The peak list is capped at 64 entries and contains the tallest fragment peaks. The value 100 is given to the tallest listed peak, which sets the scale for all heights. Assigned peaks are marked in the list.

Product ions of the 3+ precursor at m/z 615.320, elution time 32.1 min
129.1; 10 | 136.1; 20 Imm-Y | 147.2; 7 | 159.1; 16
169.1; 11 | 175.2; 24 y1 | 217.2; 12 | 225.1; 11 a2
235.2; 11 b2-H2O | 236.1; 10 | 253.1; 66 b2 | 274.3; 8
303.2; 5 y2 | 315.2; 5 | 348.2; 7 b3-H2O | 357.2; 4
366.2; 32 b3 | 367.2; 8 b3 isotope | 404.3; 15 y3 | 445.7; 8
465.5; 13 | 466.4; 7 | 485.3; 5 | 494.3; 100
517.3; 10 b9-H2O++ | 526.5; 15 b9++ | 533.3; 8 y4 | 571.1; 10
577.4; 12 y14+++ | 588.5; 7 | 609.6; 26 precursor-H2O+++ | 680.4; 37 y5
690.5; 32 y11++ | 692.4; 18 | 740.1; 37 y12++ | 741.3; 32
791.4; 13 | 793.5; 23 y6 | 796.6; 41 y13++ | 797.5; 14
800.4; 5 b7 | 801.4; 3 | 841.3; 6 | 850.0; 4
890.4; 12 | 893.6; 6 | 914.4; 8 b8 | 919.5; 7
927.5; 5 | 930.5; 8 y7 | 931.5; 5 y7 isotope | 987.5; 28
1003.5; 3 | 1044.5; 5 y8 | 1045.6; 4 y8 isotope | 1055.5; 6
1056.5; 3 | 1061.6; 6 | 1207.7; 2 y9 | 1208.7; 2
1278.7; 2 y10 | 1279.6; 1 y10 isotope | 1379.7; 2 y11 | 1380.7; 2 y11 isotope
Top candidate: DHLVTAYNHLFETKR, 99%
Elemental formula: C83H126N24O24; Calculated mass: 1842.9377 Da; Share of listed intensity explained: 55%; Protein: Peptidyl-prolyl cis-trans isomerase FKBP3 (FKBP3, Q00688); Precursor neutral mass: 1842.938 Da; Stretches of unproven order: none

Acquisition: The sample derives from Homo sapiens. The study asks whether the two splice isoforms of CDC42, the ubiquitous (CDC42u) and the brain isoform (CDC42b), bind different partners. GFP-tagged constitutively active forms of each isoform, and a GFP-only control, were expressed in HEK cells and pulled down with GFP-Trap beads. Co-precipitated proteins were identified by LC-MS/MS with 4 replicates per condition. Sample conditions: strain: HEK; material: cell lysate; extract: GFP-Trap immunoprecipitation, on-bead trypsin/LysC digest; time: 2 days after transfection. The proteins had been digested by trypsin. Acquired on Orbitrap Fusion with HCD. Fragments were measured at unit resolution, so match them within 0.5 m/z.